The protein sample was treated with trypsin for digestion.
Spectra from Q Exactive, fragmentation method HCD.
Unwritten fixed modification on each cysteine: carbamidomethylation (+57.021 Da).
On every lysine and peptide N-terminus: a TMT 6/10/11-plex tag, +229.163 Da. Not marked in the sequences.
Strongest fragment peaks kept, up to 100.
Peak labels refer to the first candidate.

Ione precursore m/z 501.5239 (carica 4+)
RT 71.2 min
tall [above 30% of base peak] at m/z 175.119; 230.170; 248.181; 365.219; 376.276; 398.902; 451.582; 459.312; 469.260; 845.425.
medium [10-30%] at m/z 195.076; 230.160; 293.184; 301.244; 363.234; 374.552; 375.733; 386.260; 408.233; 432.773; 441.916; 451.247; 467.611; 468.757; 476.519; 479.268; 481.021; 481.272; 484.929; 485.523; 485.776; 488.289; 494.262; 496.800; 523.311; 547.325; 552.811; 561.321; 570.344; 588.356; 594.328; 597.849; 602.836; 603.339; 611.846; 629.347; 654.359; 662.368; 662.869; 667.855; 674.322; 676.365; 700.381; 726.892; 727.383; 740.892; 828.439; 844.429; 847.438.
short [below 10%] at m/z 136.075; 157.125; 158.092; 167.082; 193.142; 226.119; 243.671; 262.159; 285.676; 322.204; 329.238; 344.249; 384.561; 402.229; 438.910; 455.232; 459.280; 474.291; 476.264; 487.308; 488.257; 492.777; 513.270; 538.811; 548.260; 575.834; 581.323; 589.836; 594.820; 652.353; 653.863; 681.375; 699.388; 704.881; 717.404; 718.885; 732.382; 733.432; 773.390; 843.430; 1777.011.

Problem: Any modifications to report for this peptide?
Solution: Yes, it has oxidation on M11.

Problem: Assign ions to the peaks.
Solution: y1 (376.276), cleaved tag (230.170), y2-CH4SO (459.312), b9+++ iso1 (451.582), b6-NH3++ (488.289), y2-CH4SO++ (230.160), y3-CH4SO (588.356), b9++ (676.365), b7-NH3++ (552.811), b9+++ (451.247), b4-NH3++ (375.733), b10+++ (494.262), b8-NH3++ (603.339), b7+++ (374.552), precursor-CH4SO++++ iso1 (485.776), precursor-CH4SO++++ (485.523), b10++ (740.892), b8+++ (408.233), b7++ (561.321), b9-NH3++ (667.855), b8++ (611.846), b6++ (496.800), y2 (523.311), b8-H2O++ (602.836), b5++ (432.773), b10-NH3++ (732.382), y3 (652.353), y2++ (262.159)

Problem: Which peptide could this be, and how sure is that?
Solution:
* RQPRPQETEEM[Oxidation]K (confidence 0.99)

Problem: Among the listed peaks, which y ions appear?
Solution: y1, y2 and y3.

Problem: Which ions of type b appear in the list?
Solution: b5, b6, b7, b8, b9 and b10.

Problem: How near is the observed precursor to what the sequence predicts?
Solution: The m/z should be 501.5241 in theory, so the error is -0.3 ppm.

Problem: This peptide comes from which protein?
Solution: Torsin-1A-interacting protein 1 (TOR1AIP1, Q5JTV8), residues 112 to 123.